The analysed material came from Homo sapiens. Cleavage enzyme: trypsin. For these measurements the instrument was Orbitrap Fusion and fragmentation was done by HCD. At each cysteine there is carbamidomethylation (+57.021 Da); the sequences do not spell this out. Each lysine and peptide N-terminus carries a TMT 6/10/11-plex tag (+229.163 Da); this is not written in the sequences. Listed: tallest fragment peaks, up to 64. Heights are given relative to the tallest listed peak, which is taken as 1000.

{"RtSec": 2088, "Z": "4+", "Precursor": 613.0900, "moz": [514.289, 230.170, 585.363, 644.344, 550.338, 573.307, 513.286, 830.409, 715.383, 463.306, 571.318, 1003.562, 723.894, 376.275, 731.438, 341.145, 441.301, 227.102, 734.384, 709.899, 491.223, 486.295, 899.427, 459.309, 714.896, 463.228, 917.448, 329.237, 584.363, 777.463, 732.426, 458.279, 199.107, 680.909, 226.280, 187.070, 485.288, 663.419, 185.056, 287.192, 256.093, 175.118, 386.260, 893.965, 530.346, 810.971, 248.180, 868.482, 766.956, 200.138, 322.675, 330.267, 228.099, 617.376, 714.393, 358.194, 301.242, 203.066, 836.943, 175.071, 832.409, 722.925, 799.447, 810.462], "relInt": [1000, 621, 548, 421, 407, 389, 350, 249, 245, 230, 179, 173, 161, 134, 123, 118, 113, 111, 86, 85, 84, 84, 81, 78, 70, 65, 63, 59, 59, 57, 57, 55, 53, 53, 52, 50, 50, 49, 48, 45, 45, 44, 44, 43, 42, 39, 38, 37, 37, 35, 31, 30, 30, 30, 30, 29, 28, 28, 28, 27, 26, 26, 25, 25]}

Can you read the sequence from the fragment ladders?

The precursor at m/z 613.0900, charge 4+, has a neutral mass of 2448.331 Da.

y series read C-terminus first; origin at water plus a proton (19.018):
y1 376.275: +357.257 = K(+229.16)
y2 463.306: +87.031 = S
y3 550.338: +87.032 = S
y4 663.419: +113.081 = L/I
y5 777.463: +114.044 = N
y7 1003.562: +226.099 = a gap that could be E + P
Step from the last y ion to MH+: 1445.78 = a gap, left open

b series from the N-terminal end, starting value H+ (1.007):
b1 329.237: +328.230 = V with the terminal +229.16
b2 458.279: +129.042 = E
b3 573.307: +115.028 = D
b4 644.344: +71.037 = A
b5 715.383: +71.039 = A
b6 830.409: +115.026 = D
b7 917.448: +87.039 = S

Between the cleavages of b 917.448 and y 1003.562, by the precursor mass: 529.34 = a gap, left open

These singly charged ions give only part of the sequence: VEDAADS[529.34][226.099]NLSSK. Any L could be I.

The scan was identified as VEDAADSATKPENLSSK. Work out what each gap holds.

The gap of 529.34 is ATK[TMT6plex], calculated 529.343.
The gap of 226.099 is PE, calculated 226.095.
The peptide's calculated mass is 2448.332 Da.

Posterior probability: 99%
Peaks accounted for: 175.071 [internal-SS]; 185.056 [internal-DS-H2O]; 187.070 [internal-DA]; 199.107 [internal-PE-CO]; 203.066 [internal-DS]; 227.102 [internal-PE]; 230.170 [tag ion]; 301.242 [a1]; 329.237 [b1]; 341.145 [internal-PEN]; 376.275 [y1]; 441.301 [internal-TK-H2O]; 458.279 [b2]; 459.309 [internal-TK]; 463.306 [y2]; 530.346 [internal-ATK]; 550.338 [y3]; 573.307 [b3]; 584.363 [internal-KPE]; 644.344 [b4]; 663.419 [y4]; 680.909 [y8++]; 714.896 [b10-H2O++]; 715.383 [b5]; 722.925 [y9-NH3++]; 723.894 [b10++]; 731.438 [y9++]; 766.956 [y10++]; 777.463 [y5]; 810.462 [y11++]; 810.971 [y11++ 13C]; 830.409 [b6]; 836.943 [b12++]; 893.965 [b13++]; 899.427 [b7-H2O]; 917.448 [b7]; 1003.562 [y7]